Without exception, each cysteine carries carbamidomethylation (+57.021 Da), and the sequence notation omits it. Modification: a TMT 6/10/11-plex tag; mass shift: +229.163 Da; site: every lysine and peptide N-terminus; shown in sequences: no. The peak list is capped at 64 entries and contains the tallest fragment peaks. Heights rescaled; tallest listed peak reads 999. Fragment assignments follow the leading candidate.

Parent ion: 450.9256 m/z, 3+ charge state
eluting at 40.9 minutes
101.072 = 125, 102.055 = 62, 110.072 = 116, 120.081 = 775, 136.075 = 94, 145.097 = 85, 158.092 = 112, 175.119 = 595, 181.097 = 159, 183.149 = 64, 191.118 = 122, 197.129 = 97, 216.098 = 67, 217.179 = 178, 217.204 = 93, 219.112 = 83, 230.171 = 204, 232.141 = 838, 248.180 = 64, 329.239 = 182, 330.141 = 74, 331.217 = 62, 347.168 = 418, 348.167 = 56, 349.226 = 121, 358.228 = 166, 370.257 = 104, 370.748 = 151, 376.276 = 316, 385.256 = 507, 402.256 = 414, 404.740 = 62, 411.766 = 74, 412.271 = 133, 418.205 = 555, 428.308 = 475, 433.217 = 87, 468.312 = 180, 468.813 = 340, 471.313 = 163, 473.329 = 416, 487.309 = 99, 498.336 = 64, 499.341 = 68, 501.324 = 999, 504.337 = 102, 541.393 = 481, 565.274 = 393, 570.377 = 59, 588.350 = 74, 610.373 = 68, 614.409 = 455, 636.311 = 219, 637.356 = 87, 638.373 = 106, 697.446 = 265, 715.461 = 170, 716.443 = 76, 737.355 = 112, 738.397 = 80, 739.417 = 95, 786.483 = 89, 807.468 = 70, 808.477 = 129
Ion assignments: 175.119 y1+ | 232.141 y2+ | 347.168 y3+ | 418.205 y4+ | 565.274 y5+ | 636.311 y6+ | 737.355 y7+ | 331.217 b1+ | 402.256 b2+ | 501.324 b3+ | 614.409 b4+ | 715.461 b5+ | 158.092 y1-NH3+ | 330.141 y3-NH3+ | 697.446 b5-H2O+ | 473.329 a3+ | 191.118 int AF-CO | 219.112 int AF | 120.081 imm(F) | 230.171 intact tag
Top candidate: TAVLTAFAN(deam)GR
Match confidence: confident
Formula: C57[13C]4H100N15[15N]O18; Bond coverage: 10 of 10; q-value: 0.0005; Neutral mass: 1349.755 Da; Order not fixed by the main ion series: none

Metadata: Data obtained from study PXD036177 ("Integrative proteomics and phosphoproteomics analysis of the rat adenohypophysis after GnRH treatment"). Sample: Rattus norvegicus. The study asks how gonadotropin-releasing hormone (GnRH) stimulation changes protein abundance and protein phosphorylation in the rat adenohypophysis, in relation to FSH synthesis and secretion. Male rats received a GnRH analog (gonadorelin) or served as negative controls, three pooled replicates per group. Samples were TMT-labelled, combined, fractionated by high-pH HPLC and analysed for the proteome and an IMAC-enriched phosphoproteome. Recorded for this sample: material: adenohypophysis; multiplexed conditions: negative control and GnRH (gonadorelin) treated. The digestion used trypsin. Fragmentation was carried out by HCD, with Q Exactive HF as the instrument.